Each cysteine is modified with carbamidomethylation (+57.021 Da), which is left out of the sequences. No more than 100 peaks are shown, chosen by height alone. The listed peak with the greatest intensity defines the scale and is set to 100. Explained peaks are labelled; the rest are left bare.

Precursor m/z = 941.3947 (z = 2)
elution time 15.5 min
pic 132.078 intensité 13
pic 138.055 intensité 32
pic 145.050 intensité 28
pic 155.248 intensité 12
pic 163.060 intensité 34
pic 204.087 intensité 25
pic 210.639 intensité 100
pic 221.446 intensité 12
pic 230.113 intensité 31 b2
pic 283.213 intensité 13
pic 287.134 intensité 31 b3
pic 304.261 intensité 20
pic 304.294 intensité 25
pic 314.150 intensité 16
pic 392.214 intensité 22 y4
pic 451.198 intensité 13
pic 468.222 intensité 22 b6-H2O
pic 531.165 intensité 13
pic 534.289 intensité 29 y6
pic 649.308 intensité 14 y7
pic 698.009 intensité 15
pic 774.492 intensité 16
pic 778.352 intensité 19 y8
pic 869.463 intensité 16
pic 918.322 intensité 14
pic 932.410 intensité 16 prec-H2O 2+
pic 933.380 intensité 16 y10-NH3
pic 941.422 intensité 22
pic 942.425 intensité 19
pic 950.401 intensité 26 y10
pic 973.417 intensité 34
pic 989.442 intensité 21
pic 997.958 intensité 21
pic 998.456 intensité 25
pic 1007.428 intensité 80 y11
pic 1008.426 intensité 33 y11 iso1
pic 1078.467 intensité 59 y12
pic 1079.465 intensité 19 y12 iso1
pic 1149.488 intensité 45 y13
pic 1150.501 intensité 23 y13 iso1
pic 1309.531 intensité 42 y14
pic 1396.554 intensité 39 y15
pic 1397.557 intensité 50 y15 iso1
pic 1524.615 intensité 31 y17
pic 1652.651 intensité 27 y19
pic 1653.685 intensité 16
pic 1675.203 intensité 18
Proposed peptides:
1. TQGAGASCAAGGDEDAASGTK: 0.99
Molecular formula: C71H116N24O34S
Backbone bonds with an ion: 13 of 20
Taxon: Toxoplasma gondii
Stretches of unproven order: T1-Q2, G5-A6, G12-D13, S18-K21

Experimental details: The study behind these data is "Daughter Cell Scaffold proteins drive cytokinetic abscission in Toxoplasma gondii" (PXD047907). The biological material was derived from Toxoplasma gondii GT1. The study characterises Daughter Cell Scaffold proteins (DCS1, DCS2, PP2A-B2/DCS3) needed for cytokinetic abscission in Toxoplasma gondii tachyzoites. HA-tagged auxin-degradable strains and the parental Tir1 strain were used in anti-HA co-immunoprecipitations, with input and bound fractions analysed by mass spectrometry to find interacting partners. The sample: material: tachyzoites. Cleavage enzyme: trypsin. Recorded on Q Exactive.